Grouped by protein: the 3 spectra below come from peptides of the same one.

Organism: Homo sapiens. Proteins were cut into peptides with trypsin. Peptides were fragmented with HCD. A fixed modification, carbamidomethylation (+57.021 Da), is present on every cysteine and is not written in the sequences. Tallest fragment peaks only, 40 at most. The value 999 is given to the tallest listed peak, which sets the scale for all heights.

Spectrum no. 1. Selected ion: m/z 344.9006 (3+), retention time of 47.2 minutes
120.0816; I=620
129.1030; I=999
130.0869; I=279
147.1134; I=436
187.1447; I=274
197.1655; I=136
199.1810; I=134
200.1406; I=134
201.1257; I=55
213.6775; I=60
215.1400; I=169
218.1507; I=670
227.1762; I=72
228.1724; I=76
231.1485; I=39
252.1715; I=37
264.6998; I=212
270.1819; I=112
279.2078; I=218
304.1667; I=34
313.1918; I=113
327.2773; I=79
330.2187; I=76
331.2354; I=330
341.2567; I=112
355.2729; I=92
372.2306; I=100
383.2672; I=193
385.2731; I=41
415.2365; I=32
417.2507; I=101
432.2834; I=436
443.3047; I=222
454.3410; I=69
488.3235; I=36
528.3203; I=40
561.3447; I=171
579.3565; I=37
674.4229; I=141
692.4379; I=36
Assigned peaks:
  120.08 Imm-F
  129.10 y_1-H2O
  130.09 y_1-NH3
  147.11 y_1
  187.14 int(TL-CO)
  199.18 int(IL-CO)
  200.14 y_2-H2O
  201.13 y_2-NH3
  215.14 int(TL)
  218.15 y_2
  227.18 int(IL)
  228.17 b_2
  331.24 y_3
  341.26 b_3
  355.27 int(KIL)
  432.28 y_4
  454.34 b_4
  561.34 y_5-H2O
  579.36 y_5
  674.42 y_6-H2O
  692.44 y_6
Match: VKILFTLAK
Certainty: almost certain, 99%
Other possibilities: none found

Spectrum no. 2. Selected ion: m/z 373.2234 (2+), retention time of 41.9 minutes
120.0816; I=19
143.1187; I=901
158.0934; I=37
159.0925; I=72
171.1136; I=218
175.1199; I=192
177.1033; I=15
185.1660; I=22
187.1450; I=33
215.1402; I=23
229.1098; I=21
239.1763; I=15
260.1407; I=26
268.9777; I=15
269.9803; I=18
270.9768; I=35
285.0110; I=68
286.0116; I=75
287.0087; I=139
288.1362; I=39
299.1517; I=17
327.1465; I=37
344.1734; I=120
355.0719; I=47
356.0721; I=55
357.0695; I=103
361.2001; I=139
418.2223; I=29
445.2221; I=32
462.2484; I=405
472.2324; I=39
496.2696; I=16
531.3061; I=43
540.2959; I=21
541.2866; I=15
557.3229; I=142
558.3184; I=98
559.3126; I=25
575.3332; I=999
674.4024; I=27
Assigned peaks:
  143.12 a_2
  158.09 y_1-NH3
  159.09 Imm-W
  171.11 b_2
  175.12 y_1
  187.15 int(LT-CO)
  215.14 int(LT)
  260.14 int(TW-CO)
  288.14 int(TW)
  344.17 y_2-NH3
  361.20 y_2
  445.22 y_3-NH3
  462.25 y_3
  557.32 y_4-H2O
  575.33 y_4
  674.40 y_5
Match: AVLTWR
Certainty: almost certain, 99%
Other possibilities: none found

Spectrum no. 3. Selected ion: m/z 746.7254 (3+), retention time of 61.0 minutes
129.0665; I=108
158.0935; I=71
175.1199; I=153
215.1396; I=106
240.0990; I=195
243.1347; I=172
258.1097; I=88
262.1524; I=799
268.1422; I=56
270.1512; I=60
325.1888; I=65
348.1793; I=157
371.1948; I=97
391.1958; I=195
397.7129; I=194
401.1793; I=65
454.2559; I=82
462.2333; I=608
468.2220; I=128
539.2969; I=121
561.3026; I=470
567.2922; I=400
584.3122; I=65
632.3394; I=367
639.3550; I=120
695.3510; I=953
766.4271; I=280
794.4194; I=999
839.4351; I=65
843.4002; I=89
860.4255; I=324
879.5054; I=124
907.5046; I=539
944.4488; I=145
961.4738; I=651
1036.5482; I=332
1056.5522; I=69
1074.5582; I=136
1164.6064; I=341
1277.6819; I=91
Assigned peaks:
  158.09 y_1-NH3
  175.12 y_1
  215.14 int(LT)
  240.10 int(EQ-H2O)
  243.13 int(LE)
  258.11 int(EQ)
  262.15 y_2
  268.14 b_2
  348.18 b_6²⁺
  371.19 int(LEQ)
  391.20 y_3
  397.71 b_7²⁺
  401.18 int(TNNA)
  454.26 b_8²⁺
  462.23 y_4
  468.22 b_4
  539.30 a_5
  561.30 y_5
  567.29 b_5
  632.34 y_6
  639.36 b_11²⁺
  695.35 b_6
  766.43 a_7
  794.42 b_7
  839.44 b_15²⁺
  843.40 y_8-NH3
  860.43 y_8
  879.51 a_8
  907.50 b_8
  944.45 y_9-NH3
  961.47 y_9
  1036.55 b_9
  1056.55 y_10-H2O
  1074.56 y_10
  1164.61 b_10
  1277.68 b_11
Match: [Gln->pyro-Glu]-QREAVQVLEQLTNNAVAESR
Certainty: almost certain, 99%
Other possibilities: none found

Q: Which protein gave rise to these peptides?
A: Intraflagellar transport protein 122 homolog (IFT122, Q9HBG6).

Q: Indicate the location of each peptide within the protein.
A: AVLTWR (3-8), QREAVQVLEQLTNNAVAESR (891-910), VKILFTLAK (996-1004).

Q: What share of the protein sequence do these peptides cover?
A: Covered: 35 of 1241 residues = 3%.